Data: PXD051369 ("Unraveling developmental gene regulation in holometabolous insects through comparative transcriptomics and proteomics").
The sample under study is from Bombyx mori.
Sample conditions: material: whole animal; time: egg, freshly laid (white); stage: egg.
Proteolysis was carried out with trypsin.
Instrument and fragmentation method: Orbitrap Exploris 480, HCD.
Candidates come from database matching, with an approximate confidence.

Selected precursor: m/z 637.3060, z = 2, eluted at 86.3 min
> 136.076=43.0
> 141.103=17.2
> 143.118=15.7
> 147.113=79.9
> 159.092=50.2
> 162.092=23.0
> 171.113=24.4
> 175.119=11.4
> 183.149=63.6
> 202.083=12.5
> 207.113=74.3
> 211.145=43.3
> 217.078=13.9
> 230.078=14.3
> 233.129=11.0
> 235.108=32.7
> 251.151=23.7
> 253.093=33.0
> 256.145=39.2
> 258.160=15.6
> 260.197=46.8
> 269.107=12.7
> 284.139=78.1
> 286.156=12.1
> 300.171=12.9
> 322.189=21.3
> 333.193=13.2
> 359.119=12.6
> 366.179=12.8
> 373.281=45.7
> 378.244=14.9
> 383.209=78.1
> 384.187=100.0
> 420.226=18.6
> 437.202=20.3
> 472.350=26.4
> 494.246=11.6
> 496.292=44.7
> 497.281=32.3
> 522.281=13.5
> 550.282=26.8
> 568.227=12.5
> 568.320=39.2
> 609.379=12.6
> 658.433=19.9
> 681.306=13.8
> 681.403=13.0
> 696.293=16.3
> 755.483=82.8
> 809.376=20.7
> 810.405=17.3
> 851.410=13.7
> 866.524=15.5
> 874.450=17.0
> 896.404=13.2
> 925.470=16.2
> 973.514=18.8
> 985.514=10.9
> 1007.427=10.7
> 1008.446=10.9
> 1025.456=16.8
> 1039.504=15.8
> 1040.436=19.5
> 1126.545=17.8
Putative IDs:
* FSNDEIALHDL [almost certain]
Modified residues: none | Theoretical neutral mass: 1272.5986 Da | Precursor error: -0.9 ppm | Matched intensity: 22% | Observed mass: 1272.597 Da
Ions assigned: 384.187 = y3+, 497.281 = y4+, 568.320 = y5+, 681.403 = y6+, 925.470 = y8+, 1039.504 = y9+, 1126.545 = y10+, 235.108 = b2+, 366.179 = y3-H2O+, 207.113 = a2+, 322.189 = ALH internal